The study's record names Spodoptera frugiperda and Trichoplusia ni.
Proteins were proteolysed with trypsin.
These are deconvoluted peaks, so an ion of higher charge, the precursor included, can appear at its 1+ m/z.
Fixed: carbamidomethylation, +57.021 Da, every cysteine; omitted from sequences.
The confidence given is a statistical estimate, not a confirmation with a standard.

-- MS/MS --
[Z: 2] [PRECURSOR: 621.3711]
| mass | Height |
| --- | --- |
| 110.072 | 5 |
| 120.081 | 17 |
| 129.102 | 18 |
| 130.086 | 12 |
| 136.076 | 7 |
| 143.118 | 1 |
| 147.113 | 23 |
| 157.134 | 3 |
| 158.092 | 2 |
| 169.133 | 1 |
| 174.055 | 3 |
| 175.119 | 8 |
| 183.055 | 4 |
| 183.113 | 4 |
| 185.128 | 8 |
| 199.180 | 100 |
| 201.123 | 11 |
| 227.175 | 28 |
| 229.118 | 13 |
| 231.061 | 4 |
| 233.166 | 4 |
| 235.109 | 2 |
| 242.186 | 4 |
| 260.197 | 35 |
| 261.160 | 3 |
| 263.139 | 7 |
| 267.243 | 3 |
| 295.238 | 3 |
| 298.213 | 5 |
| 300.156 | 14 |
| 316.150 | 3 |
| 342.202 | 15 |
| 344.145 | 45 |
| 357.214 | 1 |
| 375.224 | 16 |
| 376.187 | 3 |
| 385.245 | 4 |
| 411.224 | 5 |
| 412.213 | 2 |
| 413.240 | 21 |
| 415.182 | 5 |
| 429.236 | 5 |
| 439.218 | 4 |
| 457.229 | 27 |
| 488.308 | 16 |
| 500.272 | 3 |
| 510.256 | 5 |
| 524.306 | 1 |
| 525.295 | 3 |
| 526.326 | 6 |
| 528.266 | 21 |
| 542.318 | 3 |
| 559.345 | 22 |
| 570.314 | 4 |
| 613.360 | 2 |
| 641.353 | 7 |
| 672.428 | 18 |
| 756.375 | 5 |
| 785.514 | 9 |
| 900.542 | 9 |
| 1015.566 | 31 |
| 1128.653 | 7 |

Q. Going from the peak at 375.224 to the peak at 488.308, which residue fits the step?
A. Gap 113.084: leucine or isoleucine (L/I), residue mass 113.084.

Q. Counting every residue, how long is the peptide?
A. The peptide has 11 residues.

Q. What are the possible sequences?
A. LLDDLLALDIK 99%

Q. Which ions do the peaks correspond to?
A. 199.180 is a2; 344.145 is int(LDD); 260.197 is y2; 1015.566 is y9; 227.175 is b2; 457.229 is b4; 147.113 is y1; 559.345 is y5; 413.240 is int(DLLA); 129.102 is y1-H2O; 672.428 is y6; 375.224 is y3; 488.308 is y4; 342.202 is b3; 300.156 is int(ALD); 229.118 is int(LD); 130.086 is y1-NH3; 201.123 is int(LD-CO); 785.514 is y7; 900.542 is y8; 185.128 is int(LA); 1128.653 is y10; 298.213 is int(LLA); 429.236 is a4; 242.186 is y2-H2O; 439.218 is b4-H2O; 231.061 is int(DD); 570.314 is b5; 542.318 is y5-NH3; 157.134 is int(LA-CO); 357.214 is y3-H2O

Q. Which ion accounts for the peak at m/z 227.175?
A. For m/z 227.175, the assignment is b2: the first 2 residues (LL), charge 1+.

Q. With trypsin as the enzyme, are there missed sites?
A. No missed cleavages.